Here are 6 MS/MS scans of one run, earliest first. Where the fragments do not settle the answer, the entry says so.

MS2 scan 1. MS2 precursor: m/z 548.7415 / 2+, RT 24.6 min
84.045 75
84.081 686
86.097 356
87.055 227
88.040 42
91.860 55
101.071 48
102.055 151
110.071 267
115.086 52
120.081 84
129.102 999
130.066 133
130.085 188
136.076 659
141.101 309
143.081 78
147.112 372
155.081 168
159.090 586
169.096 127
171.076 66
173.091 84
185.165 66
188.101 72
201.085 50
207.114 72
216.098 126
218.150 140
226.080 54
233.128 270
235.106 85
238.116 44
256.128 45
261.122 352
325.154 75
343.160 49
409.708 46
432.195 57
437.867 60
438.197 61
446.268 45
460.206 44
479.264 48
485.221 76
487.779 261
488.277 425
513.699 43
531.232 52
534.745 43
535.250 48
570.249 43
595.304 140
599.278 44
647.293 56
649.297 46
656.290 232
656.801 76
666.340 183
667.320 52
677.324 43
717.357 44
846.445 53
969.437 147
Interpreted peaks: nothing assigned
Shortlist: unknown

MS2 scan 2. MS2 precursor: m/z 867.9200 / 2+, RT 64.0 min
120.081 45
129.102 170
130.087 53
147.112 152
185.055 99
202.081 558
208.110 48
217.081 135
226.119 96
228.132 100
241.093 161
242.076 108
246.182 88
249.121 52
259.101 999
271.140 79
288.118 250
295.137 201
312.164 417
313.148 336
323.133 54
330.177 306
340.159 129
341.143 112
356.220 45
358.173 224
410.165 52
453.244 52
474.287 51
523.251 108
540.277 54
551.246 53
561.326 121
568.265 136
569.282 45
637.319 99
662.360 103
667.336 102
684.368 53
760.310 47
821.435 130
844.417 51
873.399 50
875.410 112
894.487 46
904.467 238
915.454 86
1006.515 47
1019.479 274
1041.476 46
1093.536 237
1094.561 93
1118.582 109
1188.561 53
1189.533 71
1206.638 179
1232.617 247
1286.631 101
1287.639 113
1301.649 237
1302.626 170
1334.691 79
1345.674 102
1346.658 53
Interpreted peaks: nothing assigned
Shortlist: unidentified

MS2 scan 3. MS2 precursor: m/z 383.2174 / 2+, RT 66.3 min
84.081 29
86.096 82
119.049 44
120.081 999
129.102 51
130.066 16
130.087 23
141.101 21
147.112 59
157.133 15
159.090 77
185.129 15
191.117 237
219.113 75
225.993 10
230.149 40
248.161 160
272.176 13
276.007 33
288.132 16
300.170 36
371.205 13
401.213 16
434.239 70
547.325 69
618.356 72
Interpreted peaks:
  84.081 imm(K-NH3)
  120.081 imm(F)
  129.102 y(1)-H2O+
  130.087 y(1)-NH3+
  147.112 y(1)+
  191.117 a(2)+
  219.113 b(2)+
  230.149 y(2)-H2O+
  248.161 y(2)+
  371.205 int. AKNG
  401.213 y(4)-H2O+
  547.325 y(5)+
  618.356 y(6)+
Shortlist:
* FAKNGTK (moderate)

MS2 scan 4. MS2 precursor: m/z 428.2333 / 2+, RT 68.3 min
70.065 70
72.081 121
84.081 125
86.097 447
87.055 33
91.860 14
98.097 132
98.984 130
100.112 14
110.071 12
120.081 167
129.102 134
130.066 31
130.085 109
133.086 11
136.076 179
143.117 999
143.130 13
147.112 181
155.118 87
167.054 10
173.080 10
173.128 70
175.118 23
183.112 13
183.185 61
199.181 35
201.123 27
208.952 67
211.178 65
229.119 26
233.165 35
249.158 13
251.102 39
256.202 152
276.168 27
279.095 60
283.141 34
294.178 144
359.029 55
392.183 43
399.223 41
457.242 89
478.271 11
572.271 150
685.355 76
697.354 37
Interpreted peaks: nothing assigned
Shortlist: no confident match

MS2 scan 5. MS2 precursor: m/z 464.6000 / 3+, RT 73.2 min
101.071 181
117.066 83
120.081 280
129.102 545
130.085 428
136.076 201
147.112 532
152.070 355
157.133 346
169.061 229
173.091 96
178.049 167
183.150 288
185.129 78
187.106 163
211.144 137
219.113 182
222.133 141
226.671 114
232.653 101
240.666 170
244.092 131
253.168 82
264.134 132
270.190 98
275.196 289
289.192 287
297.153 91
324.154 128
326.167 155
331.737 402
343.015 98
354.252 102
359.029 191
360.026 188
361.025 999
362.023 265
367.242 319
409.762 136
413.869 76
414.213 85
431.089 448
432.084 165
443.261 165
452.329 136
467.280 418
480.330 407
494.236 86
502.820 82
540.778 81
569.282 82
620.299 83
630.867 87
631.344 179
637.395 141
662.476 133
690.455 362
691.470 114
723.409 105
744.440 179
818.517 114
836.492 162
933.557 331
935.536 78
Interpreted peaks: nothing assigned
Shortlist: no confident match

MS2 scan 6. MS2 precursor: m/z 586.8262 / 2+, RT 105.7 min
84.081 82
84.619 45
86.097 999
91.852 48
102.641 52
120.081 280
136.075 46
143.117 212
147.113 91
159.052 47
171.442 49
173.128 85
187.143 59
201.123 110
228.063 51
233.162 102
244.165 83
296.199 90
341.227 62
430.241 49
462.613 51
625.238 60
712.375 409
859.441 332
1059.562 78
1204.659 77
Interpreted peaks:
  86.097 imm(L/I)
  120.081 imm(F)
  136.075 imm(Y)
  173.128 a(2)+
  201.123 b(2)+
  296.199 b(3)-H2O+
  712.375 y(5)+
  859.441 y(6)+
  1059.562 y(8)+
Shortlist:
* LSLFYNIFR (high)
Molecular formula: C58H85N13O13 | Error: -1.0 ppm | Species: Saccharomyces cerevisiae

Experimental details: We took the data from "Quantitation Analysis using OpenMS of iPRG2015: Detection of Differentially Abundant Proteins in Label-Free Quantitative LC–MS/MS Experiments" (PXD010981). The biological material was derived from Saccharomyces cerevisiae. Experimental condition: strain: S288c (ATCC 204508); material: tryptic digest of whole cells with spiked-in protein digests; spike-in mixture: sample 1. Digestion enzyme: trypsin. Fragmentation by HCD; spectra measured on Q Exactive.